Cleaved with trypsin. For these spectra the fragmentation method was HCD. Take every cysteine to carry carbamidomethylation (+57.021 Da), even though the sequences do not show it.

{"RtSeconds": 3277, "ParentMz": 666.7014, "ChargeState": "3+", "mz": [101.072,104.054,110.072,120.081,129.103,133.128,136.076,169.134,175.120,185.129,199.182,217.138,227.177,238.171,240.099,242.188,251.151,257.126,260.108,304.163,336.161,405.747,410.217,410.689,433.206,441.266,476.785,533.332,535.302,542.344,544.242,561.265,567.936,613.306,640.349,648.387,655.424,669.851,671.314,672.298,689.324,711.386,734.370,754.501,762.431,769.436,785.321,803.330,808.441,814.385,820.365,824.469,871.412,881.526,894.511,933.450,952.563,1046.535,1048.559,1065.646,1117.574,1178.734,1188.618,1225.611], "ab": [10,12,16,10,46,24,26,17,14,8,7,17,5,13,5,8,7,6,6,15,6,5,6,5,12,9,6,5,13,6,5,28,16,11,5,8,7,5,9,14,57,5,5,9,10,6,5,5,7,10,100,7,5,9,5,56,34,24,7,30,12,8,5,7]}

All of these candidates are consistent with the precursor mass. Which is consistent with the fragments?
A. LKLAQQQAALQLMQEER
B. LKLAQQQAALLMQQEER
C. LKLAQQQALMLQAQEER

LKLAQQQAALLMQQEER, candidate B.

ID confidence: 98%
Fragment annotation: 175.12: y1; 304.16: y2; 433.21: y3; 561.27: y4; 689.32: y5; 820.37: y6; 410.69: y6(2+); 933.45: y7; 1046.54: y8; 1117.57: y9; 1188.62: y10; 242.19: b2; 405.75: b7(2+); 881.53: b8; 441.27: b8(2+); 952.56: b9; 476.79: b9(2+); 1065.65: b10; 533.33: b10(2+); 1178.73: b11; 544.24: y4-NH3; 671.31: y5-H2O; 672.30: y5-NH3; 336.16: y5-H2O(2+); 169.13: b3-H2O(2+); 185.13: int LA; 199.18: int LL-CO; 227.18: int LL; 257.13: int QQ; 260.11: int MQ; 101.07: immonium Q; 104.05: immonium M